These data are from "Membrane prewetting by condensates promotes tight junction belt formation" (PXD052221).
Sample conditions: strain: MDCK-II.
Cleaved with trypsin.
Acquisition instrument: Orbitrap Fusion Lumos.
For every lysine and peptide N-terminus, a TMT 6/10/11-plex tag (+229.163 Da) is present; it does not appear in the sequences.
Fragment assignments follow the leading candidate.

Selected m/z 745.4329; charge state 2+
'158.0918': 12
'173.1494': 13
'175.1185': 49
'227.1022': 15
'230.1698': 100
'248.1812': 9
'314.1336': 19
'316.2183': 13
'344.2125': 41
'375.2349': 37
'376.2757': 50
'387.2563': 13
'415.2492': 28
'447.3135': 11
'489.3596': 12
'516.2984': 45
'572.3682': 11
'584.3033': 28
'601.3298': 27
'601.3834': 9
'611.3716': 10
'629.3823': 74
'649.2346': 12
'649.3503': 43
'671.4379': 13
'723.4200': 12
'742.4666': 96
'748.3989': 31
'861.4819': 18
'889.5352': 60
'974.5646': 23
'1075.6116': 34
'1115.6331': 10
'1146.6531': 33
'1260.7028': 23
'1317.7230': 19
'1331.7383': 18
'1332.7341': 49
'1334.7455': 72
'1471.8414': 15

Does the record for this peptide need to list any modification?
Modifications to report: none.

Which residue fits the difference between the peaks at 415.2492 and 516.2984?
gap=101.0492; residue=threonine (T); residue mass=101.0477

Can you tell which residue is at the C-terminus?
The residue is arginine (R).

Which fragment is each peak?
y1+: 175.12
y3+: 375.23
y5+: 601.33
y6+: 748.40
y7+: 861.48
y8+: 974.56
y9+: 1075.61
y10+: 1146.65
b1+: 344.21
b2+: 415.25
b3+: 516.30
b4+: 629.38
b5+: 742.47
b6+: 889.54
b8+: 1115.63
y1-NH3+: 158.09
y5-NH3+: 584.30
b4-H2O+: 611.37
a1+: 316.22
a2+: 387.26
a4+: 601.38
internal PE: 227.10
internal PES: 314.13
tag ion: 230.17

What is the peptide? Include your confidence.
- NATLLFPESIR, probability 99%

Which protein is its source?
TBC1 domain family member 9B (A0A8C0MH86), residues 390 to 400 (other genes whose proteins hold it: 1).

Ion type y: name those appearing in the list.
y1, y3, y5, y6, y7, y8, y9 and y10.

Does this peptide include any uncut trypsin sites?
No missed sites.

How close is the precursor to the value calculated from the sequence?
Theoretical m/z = 745.4324, thus error = +0.6 ppm.